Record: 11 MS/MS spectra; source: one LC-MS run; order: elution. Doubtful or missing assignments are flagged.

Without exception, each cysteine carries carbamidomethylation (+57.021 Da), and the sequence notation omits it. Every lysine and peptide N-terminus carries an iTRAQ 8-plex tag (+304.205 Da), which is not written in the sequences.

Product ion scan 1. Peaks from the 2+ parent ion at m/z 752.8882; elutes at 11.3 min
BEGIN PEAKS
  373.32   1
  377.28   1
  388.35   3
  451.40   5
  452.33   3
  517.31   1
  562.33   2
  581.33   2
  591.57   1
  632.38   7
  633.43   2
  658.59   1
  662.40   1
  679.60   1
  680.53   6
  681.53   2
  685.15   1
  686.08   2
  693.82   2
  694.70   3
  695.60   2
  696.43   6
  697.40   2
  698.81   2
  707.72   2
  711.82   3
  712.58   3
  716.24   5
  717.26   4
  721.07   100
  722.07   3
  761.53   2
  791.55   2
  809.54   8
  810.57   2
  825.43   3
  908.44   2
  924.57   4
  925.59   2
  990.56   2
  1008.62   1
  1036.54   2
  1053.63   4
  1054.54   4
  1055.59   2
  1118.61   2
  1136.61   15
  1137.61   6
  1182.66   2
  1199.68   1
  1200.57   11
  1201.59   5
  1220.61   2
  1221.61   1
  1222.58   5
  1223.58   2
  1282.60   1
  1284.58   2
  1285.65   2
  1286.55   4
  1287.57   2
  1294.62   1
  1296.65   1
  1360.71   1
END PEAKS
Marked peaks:
mz,ion
451.40,y1+
452.33,b1+
680.53,y3+
681.53,y3+ isotope
696.43,b3+
697.40,b3+ isotope
809.54,y4+
810.57,y4+ isotope
825.43,b4+
924.57,y5+
925.59,y5+ isotope
1053.63,y6+
1054.54,b6+
1055.59,b6+ isotope
Peptide matches:
- M[+15.9949]EDETQK | 90%
Error: -5.4 ppm | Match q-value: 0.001 | Source protein: Phosphatidylinositol transfer protein beta isoform (Pitpnb, P53812) | Location: 246-252 | Precursor neutral mass: 1503.762 Da | Order taken from the database: T5-Q6

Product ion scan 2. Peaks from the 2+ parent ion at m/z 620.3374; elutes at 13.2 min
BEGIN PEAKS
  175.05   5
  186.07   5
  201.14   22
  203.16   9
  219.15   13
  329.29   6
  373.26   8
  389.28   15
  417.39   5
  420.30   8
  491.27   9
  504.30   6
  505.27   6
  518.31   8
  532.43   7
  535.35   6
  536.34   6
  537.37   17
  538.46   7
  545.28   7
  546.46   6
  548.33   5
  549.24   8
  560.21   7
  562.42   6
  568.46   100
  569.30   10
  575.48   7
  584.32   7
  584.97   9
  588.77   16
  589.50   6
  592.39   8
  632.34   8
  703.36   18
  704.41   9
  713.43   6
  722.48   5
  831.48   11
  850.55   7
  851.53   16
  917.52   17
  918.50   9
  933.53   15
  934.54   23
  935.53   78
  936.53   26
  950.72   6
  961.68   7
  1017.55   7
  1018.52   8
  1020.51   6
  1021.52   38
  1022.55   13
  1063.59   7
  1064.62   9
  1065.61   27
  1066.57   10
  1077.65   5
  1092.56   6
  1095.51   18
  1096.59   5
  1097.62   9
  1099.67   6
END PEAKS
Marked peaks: -
Peptide matches: unassigned
Precursor neutral mass: 1238.660 Da

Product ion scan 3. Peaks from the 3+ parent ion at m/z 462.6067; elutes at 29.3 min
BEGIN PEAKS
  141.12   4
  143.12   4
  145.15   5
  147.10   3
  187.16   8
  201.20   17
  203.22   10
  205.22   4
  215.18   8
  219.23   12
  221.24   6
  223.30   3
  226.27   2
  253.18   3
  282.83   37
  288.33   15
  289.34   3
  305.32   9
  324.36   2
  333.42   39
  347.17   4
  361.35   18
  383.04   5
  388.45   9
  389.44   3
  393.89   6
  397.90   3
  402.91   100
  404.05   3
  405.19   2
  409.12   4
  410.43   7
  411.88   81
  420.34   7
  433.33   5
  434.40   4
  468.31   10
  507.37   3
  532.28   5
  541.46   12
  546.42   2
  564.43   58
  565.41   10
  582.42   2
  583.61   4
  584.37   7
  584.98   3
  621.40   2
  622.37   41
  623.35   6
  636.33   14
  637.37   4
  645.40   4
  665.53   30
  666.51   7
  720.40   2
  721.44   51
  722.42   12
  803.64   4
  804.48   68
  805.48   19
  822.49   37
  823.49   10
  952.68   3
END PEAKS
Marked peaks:
mz,ion
226.27,y1++
282.83,y2++
333.42,y3++
361.35,b4++
383.04,y4++
402.91,b5-H2O++
411.88,b5++
420.34,b1+
433.33,y1-H2O+
468.31,b6++
507.37,b2+
546.42,y2-H2O+
564.43,y2+
565.41,y2+ isotope
622.37,b3+
623.35,b3+ isotope
665.53,y3+
666.51,y3+ isotope
721.44,b4+
722.42,b4+ isotope
804.48,b5-H2O+
805.48,b5-H2O+ isotope
822.49,b5+
823.49,b5+ isotope
Peptide matches:
- DSDVTLK | 98%
Error: -2.9 ppm | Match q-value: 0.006 | Precursor neutral mass: 1384.798 Da | Order taken from the database: none

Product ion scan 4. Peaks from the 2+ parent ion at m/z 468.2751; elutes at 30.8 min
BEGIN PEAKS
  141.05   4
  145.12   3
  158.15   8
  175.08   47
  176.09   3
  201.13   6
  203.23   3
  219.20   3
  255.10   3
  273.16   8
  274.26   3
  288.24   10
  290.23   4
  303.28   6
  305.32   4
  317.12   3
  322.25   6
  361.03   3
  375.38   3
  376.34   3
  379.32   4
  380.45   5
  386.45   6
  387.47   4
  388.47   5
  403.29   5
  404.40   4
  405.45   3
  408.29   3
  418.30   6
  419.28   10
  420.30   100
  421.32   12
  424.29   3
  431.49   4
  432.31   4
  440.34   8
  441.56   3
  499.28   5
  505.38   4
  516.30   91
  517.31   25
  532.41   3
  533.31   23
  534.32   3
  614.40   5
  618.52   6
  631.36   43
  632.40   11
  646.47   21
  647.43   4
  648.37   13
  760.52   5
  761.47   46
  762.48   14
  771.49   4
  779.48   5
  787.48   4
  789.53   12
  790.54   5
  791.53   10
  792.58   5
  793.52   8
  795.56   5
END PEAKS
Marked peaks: -
Peptide matches: unassigned
Precursor neutral mass: 934.536 Da

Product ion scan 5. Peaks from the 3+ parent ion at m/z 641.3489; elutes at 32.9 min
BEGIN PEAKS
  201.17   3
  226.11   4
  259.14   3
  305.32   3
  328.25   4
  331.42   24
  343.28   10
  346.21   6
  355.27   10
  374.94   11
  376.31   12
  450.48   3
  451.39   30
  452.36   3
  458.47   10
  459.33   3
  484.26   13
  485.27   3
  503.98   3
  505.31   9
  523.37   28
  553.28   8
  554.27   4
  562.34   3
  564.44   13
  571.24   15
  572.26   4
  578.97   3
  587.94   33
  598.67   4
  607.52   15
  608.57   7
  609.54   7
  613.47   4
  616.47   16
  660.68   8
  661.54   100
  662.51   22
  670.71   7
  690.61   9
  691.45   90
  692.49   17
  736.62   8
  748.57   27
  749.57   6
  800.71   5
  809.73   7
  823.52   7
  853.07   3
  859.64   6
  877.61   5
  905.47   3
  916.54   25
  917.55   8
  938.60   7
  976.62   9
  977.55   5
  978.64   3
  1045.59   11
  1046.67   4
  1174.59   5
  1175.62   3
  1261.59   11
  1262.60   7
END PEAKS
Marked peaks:
mz,ion
331.42,y3++
374.94,y4++
376.31,b1+
451.39,y1+
452.36,y1+ isotope
503.98,y6++
505.31,b2+
523.37,b7++
562.34,b3+
564.44,y2+
578.97,b8-H2O++
587.94,b8++
607.52,y8-H2O++
616.47,y8++
661.54,y3+
662.51,y3+ isotope
691.45,b4+
692.49,b4+ isotope
736.62,b11++
748.57,y4+
749.57,y4+ isotope
859.64,y5-H2O+
877.61,y5+
916.54,b6+
917.55,b6+ isotope
1045.59,b7+
1046.67,b7+ isotope
1174.59,b8+
1175.62,b8+ isotope
1261.59,b9+
1262.60,b9+ isotope
Peptide matches:
- AEGEPQEESPLK | 99%
Error: -0.3 ppm | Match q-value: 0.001 | Precursor neutral mass: 1921.025 Da | Order taken from the database: P5-Q6

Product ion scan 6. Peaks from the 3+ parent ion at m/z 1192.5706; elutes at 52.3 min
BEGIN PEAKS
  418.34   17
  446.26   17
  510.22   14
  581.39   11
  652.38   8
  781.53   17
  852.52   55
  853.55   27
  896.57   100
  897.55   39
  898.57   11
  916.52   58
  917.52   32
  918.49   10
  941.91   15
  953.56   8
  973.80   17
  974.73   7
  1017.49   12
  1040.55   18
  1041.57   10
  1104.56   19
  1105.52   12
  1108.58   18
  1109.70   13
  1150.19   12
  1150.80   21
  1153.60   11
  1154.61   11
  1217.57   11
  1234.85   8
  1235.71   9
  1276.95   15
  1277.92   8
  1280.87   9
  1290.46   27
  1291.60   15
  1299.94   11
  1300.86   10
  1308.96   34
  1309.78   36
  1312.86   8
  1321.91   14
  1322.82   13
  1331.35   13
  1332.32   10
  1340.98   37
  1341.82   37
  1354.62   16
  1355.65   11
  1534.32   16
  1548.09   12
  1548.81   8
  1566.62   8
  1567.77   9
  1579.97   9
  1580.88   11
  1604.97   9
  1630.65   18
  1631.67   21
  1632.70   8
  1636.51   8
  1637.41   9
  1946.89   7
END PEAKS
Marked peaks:
mz,ion
418.34,b1+
510.22,y4+
581.39,b2+
652.38,b3+
781.53,b4+
896.57,y17++ or b5+
916.52,y8+
917.52,y8+ isotope
973.80,y19++
1017.49,y9+
1104.56,y10+
1105.52,y10+ isotope
1108.58,b7+
1109.70,b7+ isotope
1217.57,y11+
1234.85,y23++
1321.91,b22-H2O++
1340.98,y25++
1354.62,y12+
1355.65,y12+ isotope
1548.81,y14-H2O+
1579.97,y29++
1630.65,b11+
1631.67,b11+ isotope
Peptide matches:
- IYAEDPDNNFM[+15.9949]PGAGPLVHLSTPPPDM[+15.9949]STR | 90%
Error: -3.2 ppm | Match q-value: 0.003 | Source protein: Methylcrotonoyl-CoA carboxylase subunit alpha, mitochondrial (Mccc1, Q5I0C3) | Location: 382-411 | Precursor neutral mass: 3574.690 Da | Order taken from the database: P6-D7, N8-M11, P12-V18, P23-D26, M27-R30

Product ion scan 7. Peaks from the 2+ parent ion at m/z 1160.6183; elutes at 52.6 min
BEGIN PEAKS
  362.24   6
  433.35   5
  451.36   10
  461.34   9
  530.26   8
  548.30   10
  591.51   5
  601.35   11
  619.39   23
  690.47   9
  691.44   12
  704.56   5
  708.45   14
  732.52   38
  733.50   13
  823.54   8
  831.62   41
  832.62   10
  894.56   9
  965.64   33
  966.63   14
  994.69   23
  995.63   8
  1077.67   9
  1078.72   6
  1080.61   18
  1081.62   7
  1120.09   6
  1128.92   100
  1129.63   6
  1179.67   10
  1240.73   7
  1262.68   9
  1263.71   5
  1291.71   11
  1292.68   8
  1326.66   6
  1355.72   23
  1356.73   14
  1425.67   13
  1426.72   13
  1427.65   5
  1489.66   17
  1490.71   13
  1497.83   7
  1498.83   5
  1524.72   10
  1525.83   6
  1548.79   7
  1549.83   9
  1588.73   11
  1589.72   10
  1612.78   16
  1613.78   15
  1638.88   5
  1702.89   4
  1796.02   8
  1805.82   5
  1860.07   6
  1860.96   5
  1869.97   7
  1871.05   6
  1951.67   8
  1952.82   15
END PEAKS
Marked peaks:
mz,ion
362.24,b1+
451.36,y1+
461.34,b2+
530.26,b3-H2O+
548.30,b3+
591.51,a4+
601.35,b4-H2O+
619.39,b4+
690.47,y3-H2O+
691.44,y3-NH3+
704.56,a5+
708.45,y3+
732.52,b5+
733.50,b5+ isotope
823.54,y4+
831.62,b6+
832.62,b6+ isotope
894.56,y5+
965.64,y6+
994.69,b7+
995.63,b7+ isotope
1080.61,y7+
1081.62,y7+ isotope
1179.67,y8+
1240.73,b9+
1326.66,y9+
1355.72,b10+
1356.73,b10+ isotope
1426.72,b11+
1427.65,b11+ isotope
1489.66,y10+
1490.71,y10+ isotope
1497.83,b12+
1498.83,b12+ isotope
1588.73,y11+
1589.72,y11+ isotope
1612.78,b13+
1613.78,b13+ isotope
1860.07,y14+
1860.96,y14+ isotope
1869.97,b15+
1871.05,b15+ isotope
Peptide matches:
- GVSAIVYM[+15.9949]VDAADQEK | 99%
Error: -0.9 ppm | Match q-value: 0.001 | Source protein: Similar to ADP-ribosylation factor-like 10B (Predicted) (Arl8a, A6ICE2) | Location: 88-103 | Precursor neutral mass: 2319.222 Da | Order taken from the database: Q14-E15

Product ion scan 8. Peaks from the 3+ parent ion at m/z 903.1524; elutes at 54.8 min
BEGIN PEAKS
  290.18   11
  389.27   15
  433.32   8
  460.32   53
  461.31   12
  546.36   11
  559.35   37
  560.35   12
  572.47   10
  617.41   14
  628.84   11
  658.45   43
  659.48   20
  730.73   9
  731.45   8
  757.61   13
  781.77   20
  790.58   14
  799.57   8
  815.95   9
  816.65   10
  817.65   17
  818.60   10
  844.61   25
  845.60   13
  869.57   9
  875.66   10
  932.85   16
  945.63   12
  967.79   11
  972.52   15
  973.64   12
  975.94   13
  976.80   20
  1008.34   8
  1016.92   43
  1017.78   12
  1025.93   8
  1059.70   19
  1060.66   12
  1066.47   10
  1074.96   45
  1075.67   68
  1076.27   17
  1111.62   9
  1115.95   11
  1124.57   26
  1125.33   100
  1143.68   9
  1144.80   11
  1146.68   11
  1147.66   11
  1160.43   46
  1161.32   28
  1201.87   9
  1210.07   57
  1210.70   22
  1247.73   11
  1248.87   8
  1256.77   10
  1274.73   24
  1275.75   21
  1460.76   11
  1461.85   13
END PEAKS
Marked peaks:
mz,ion
290.18,y2+
389.27,y3+
433.32,b1+
460.32,y4+
461.31,y4+ isotope
546.36,b2+
559.35,y5+
560.35,y5+ isotope
617.41,b3+
658.45,y6+
659.48,y6+ isotope
757.61,y7+
781.77,b12++
799.57,b5-H2O+
815.95,b13-H2O++
817.65,b5+ or y16++
844.61,y8+
845.60,y8+ isotope
932.85,b15++
945.63,b6+
972.52,y9+
975.94,b16++
1016.92,b17-H2O++
1025.93,b17++
1059.70,y10+
1060.66,y10+ isotope
1074.96,b18++ or b7+
1124.57,b19++
1143.68,b8-H2O+
1146.68,y11+
1160.43,b20++
1210.07,b21++
1247.73,y12+
1248.87,y12+ isotope
1256.77,b9-H2O+
1274.73,b9+
1275.75,b9+ isotope
1460.76,b11+
Peptide matches:
- QIASIQESIGETSSQSVVVAVDR | 99%
Error: +0.4 ppm | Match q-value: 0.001 | Precursor neutral mass: 2706.435 Da | Order taken from the database: S4-Q6, E7-I9, G10-E11, D22-R23

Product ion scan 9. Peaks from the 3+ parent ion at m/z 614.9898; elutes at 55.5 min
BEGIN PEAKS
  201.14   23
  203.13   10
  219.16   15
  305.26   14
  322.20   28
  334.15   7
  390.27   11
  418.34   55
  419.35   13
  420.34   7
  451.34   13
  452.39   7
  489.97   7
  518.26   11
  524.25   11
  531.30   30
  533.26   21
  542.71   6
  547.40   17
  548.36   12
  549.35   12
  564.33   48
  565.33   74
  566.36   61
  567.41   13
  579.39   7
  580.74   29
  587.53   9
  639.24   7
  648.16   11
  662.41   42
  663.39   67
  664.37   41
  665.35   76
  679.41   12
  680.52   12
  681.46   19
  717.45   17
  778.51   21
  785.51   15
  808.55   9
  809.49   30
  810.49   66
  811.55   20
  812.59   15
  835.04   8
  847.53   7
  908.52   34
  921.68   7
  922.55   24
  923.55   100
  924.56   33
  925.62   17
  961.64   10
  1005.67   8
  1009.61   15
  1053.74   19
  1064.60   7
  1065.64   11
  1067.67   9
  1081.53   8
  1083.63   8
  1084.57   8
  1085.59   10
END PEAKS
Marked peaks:
mz,ion
418.34,b1+
419.35,b1+ isotope
489.97,b6++
518.26,y4+
524.25,b7-H2O++
531.30,b2+
533.26,b7++
663.39,b9++
665.35,y5+
717.45,b4+
778.51,y6+
785.51,b11++
835.04,b12++
1065.64,b7+
Peptide matches:
- LIGEM[+15.9949]NSLFDEVR | 90%
Error: -1.3 ppm | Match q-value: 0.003 | Source protein: Syntaxin-18 (Stx18, Q68FW4) | Location: 241-253 | Precursor neutral mass: 1841.948 Da | Order taken from the database: G3-E4, M5-N6, D10-E11

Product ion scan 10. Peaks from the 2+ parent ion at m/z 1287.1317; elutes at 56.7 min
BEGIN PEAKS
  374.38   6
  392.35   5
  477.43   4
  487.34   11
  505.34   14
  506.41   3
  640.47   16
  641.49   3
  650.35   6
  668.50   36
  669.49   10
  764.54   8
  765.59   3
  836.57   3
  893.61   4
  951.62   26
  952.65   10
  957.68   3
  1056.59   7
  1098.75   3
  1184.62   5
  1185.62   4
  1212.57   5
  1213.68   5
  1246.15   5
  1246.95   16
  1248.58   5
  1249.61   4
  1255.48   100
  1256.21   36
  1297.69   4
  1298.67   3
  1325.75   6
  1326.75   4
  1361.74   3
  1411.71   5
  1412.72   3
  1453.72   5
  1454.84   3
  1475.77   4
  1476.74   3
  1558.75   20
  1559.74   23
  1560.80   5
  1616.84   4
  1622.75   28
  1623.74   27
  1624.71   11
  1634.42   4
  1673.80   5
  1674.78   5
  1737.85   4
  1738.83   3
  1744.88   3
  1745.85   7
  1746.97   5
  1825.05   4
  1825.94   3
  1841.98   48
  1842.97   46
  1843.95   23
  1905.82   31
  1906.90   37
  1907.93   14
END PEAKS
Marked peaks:
mz,ion
392.35,b1+
477.43,a2+
487.34,b2-H2O+
505.34,b2+
506.41,b2+ isotope
640.47,a3+
650.35,b3-H2O+
668.50,b3+
669.49,b3+ isotope
836.57,b5+
951.62,b6+
952.65,b6+ isotope
1184.62,a8+
1212.57,b8+
1213.68,b8+ isotope
1248.58,y9+
1249.61,y9+ isotope
1297.69,a9+
1325.75,b9+
1326.75,b9+ isotope
1361.74,y10+
1453.72,b10+
1454.84,b10+ isotope
1475.77,y11+
1476.74,y11+ isotope
1616.84,b11+
1622.75,y12+
1623.74,y12+ isotope
1737.85,y13+
1738.83,y13+ isotope
1745.85,b12+
1746.97,b12+ isotope
1905.82,y15+
1906.90,y15+ isotope
Peptide matches:
- SLYPADFNIQYEM[+15.9949]YTIER | 99%
Error: +1.0 ppm | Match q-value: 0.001 | Source protein: Integrator complex subunit 10 (Ints10, A0ABK0M081) | Location: 87-104 | Precursor neutral mass: 2572.249 Da | Order taken from the database: P4-A5, M13-R18

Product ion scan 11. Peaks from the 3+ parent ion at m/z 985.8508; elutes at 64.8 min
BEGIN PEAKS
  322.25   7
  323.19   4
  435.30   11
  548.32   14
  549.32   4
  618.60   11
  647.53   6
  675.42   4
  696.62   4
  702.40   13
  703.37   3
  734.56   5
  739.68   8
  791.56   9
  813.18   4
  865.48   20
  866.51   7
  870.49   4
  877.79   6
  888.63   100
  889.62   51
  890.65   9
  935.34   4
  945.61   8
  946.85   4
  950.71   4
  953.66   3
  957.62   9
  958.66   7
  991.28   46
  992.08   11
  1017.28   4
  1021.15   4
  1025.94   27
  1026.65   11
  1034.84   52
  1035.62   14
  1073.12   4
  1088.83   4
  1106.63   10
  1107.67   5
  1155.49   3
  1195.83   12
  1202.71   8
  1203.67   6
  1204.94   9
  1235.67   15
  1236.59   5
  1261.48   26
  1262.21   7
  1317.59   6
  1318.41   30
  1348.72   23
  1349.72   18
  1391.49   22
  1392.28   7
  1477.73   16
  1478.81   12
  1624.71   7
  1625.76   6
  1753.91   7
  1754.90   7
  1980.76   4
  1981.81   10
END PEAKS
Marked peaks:
mz,ion
322.25,y2+
435.30,y3+
548.32,y4+
549.32,y4+ isotope
618.60,b8++
647.53,y5+
702.40,b4+
703.37,b4+ isotope
734.56,y6+
739.68,y13++ or b10++
791.56,y7+
813.18,b11++
865.48,b5+
866.51,b5+ isotope
870.49,y8-H2O+
888.63,y8+
889.62,y8+ isotope
957.62,y9-H2O+
991.28,b14++
1034.84,b15++
1106.63,b7+
1107.67,b7+ isotope
1195.83,b19-H2O++
1202.71,y11+
1203.67,y11+ isotope
1204.94,b19++
1235.67,b8+
1236.59,b8+ isotope
1261.48,b20++
1317.59,b21++
1348.72,b9+
1349.72,b9+ isotope
1391.49,b22++
1477.73,b10+
1624.71,b11+
1625.76,b11+ isotope
1753.91,b12+
1754.90,b12+ isotope
Peptide matches:
- GPNEYIQEIEFENLSPGSVIIFR | 99%
Error: -0.9 ppm | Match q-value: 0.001 | Source protein: Glycogen debranching enzyme (Agl, A6HVA9) | Location: 827-849 | Precursor neutral mass: 2954.531 Da | Order taken from the database: G1-E4, I6-Q7, N13-L14

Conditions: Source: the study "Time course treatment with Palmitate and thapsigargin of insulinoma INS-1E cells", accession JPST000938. The sample was prepared from Rattus rattus. Protein cleavage by trypsin. Run on LTQ Orbitrap Velos, fragmented with CID. Fragment m/z values are accurate only to about 0.5.